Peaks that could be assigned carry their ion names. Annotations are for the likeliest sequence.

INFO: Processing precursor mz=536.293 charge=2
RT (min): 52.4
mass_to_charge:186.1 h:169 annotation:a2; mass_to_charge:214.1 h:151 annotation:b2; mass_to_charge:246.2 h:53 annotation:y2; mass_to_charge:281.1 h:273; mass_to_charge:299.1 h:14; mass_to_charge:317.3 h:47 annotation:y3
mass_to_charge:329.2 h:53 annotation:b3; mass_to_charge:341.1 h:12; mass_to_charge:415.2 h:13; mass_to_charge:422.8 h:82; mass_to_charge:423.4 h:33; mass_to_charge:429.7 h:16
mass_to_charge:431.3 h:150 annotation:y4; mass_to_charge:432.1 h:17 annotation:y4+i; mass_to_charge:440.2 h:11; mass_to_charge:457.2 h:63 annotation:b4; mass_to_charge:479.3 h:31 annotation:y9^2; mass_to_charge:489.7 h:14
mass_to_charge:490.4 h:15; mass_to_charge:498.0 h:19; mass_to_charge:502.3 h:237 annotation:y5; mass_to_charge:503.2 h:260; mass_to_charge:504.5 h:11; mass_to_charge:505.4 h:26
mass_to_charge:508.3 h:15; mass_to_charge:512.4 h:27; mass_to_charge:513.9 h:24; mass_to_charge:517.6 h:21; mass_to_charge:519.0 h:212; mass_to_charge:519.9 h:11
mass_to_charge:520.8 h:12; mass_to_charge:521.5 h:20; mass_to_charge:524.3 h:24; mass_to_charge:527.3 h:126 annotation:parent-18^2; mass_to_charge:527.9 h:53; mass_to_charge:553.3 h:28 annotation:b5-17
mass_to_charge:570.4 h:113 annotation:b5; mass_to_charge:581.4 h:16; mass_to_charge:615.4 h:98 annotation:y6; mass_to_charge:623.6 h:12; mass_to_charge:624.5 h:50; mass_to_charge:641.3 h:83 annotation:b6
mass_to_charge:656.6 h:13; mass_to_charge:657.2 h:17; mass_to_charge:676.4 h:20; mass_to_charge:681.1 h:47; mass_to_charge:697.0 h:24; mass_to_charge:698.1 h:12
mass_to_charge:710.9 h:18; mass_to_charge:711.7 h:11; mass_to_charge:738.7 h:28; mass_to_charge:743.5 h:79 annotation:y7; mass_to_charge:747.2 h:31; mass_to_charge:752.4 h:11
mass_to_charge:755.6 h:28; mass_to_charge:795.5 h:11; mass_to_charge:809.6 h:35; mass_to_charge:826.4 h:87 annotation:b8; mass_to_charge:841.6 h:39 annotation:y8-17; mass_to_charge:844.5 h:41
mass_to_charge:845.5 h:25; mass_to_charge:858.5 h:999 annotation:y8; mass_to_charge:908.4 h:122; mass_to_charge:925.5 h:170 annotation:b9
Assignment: [+57.0215]-GVDQLANAVK
Match probability: 75%
Next best: something else, 25%

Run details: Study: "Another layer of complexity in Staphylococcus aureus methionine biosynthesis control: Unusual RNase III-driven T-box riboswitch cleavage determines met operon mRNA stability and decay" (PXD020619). Source organism: Staphylococcus aureus subsp. aureus str. Newman. Conditions of this sample: strain: Newman; material: cells; medium: chemically defined medium without methionine; treatment: methionine addition after methionine deprivation; dose: 10 mM methionine; time: 60 min after methionine addition; method: Orbitrap Elite, label-free. The enzyme used for digestion was trypsin. Dissociation method: CID. Fragment tolerance: 0.5 m/z.